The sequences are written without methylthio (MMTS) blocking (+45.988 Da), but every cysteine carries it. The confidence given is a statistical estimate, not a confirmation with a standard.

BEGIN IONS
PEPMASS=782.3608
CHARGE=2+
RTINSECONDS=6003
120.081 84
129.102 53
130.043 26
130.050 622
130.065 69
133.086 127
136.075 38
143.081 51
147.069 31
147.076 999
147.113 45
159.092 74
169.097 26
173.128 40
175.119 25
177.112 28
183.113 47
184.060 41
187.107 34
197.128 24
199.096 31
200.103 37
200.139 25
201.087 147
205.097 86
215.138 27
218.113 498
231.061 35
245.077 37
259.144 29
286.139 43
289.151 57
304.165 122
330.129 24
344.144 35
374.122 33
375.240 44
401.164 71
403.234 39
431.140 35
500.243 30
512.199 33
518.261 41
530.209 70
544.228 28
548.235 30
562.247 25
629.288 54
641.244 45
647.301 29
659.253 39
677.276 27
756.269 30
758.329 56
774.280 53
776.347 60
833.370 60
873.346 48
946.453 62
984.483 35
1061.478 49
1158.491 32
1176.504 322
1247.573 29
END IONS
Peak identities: 147.08 [y1 +Q]; 218.11 [y2 +A]; 289.15 [y3 +A]; 205.10 [b2 +FG]; 304.17 [b3 +V]; 403.23 [b4 +V]; 518.26 [b5 +D]; 647.30 [b6 +E]; 776.35 [b7 +E]; 833.37 [b8 +G]; 946.45 [b9 +L]; 1061.48 [b10 +D]; 1176.50 [b11 +D]; 130.05 [y1-NH3]; 200.10 [y2-H2O]; 201.09 [y2-NH3]; 629.29 [b6-H2O]; 758.33 [b7-H2O]; 1158.49 [b11-H2O]; 375.24 [a4]; 143.08 [int. AA]; 231.06 [int. DD]; 245.08 [int. DE]; 286.14 [int. GLD]; 330.13 [int. DDV]; 344.14 [int. VDE]; 374.12 [int. DEE]; 401.16 [int. GLDD]; 431.14 [int. DEEG]; 120.08 [F immonium]
First choice: FGVVDEEGLDDVAAQ
Posterior probability: 99%
Modified residues: none; Calculated monoisotopic mass: 1562.7100 Da; Error: -1.9 ppm; Explained intensity: 74%; Bonds covered: 13 of 14; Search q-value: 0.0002; Protein: AAA+ ATPase domain-containing protein (AXG93_146s1020, A0A176W7G6); Protein positions: 401-415; Taxon: Marchantia polymorpha; Precursor neutral mass: 1562.707 Da

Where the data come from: This sample is of Marchantia polymorpha origin. Proteolytic enzyme: trypsin. Tandem mass spectra were obtained on Orbitrap Exploris 480 by means of HCD fragmentation.